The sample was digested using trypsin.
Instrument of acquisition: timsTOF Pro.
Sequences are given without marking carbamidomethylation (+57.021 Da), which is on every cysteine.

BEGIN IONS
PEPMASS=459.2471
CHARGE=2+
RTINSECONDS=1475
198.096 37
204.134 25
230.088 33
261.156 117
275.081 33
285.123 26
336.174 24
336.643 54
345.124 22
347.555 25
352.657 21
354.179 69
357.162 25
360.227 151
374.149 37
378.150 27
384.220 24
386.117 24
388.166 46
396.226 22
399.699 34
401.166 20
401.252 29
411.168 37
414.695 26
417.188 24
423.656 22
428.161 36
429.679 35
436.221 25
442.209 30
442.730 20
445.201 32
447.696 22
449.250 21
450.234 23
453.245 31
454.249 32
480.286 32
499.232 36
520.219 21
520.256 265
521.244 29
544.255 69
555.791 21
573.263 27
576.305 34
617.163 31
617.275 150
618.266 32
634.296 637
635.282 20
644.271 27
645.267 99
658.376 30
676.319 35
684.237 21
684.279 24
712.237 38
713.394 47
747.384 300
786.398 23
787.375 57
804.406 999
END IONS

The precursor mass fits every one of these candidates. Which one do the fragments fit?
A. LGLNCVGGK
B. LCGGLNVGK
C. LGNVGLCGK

The answer is A. Matched b and y fragment ions: 7 for A, 3 for B and 4 for C.

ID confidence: high, 99%
Annotation: 204.134 (y2) | 261.156 (y3) | 275.081 (internal NC) | 360.227 (y4) | 374.149 (internal NCV) | 388.166 (internal LNC) | 520.256 (y5) | 617.275 (y6-17) | 634.296 (y6) | 747.384 (y7) | 787.375 (y8-17) | 804.406 (y8)